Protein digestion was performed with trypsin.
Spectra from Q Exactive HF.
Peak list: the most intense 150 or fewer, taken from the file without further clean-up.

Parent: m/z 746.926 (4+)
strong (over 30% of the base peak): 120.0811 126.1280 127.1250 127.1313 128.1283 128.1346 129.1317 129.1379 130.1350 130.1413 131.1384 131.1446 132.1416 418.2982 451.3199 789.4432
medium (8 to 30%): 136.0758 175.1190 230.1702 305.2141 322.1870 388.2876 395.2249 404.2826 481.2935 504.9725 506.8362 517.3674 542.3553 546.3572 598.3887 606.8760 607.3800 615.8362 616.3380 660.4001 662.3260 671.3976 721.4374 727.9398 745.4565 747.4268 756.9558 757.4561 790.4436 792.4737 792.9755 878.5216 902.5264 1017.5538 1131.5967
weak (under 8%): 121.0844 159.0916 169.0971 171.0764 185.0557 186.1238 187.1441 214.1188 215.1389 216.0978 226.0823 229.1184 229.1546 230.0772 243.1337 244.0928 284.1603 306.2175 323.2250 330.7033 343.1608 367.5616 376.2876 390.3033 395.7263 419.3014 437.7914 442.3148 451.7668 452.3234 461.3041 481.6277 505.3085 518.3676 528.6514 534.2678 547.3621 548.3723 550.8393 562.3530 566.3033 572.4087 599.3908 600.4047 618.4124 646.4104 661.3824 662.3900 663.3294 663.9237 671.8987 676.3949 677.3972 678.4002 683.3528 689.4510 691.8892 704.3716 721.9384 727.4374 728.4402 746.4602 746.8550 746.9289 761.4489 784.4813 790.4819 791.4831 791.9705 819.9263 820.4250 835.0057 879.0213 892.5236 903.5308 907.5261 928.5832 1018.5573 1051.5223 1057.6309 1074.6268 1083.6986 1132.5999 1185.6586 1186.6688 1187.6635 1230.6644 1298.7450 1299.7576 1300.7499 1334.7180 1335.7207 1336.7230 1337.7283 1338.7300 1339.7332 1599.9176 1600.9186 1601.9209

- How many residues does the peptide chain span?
  A total of 17 residues.

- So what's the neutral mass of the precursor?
  2983.675 Da, found by subtracting 1.00728 from the m/z and multiplying the difference by 4.

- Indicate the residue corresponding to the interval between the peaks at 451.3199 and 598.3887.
  The spacing of 147.0688 matches phenylalanine (F), whose residue mass is 147.0684.

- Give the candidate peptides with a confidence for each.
  [TMTpro]-K[TMTpro]HPELIDAAFTNFFFFK[TMTpro]
Est. probability: 0.99
Other possibilities: none found

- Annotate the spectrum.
  120.0811 F immonium, 121.0844 F immonium isotope, 126.1280 reporter ion, 127.1250 reporter ion, 127.1313 reporter ion, 128.1283 reporter ion, 128.1346 reporter ion, 129.1317 reporter ion, 129.1379 reporter ion, 130.1350 reporter ion, 130.1413 reporter ion, 131.1384 reporter ion, 131.1446 reporter ion, 132.1416 reporter ion, 305.2141 tag ion, 306.2175 tag ion isotope, 367.5616 b4 3+, 437.7914 b2 2+, 451.3199 y1, 452.3234 y1 isotope, 481.2935 b7 3+, 481.6277 b7 3+ isotope, 504.9725 b8 3+, 505.3085 b8 3+ isotope, 528.6514 b9 3+, 550.8393 b4 2+, 598.3887 y2, 599.3908 y2 isotope, 663.9237 b6 2+, 721.4374 b7 2+, 721.9384 b7 2+ isotope, 746.9289 prec 4+, 756.9558 b8 2+, 757.4561 b8 2+ isotope, 792.4737 b9 2+, 792.9755 b9 2+ isotope, 892.5236 y4, 907.5261 b11-H2O 2+

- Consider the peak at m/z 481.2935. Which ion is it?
  At m/z 481.2935 the ion is b7 3+, which denotes the first 7 residues (KHPELID), charge 3+.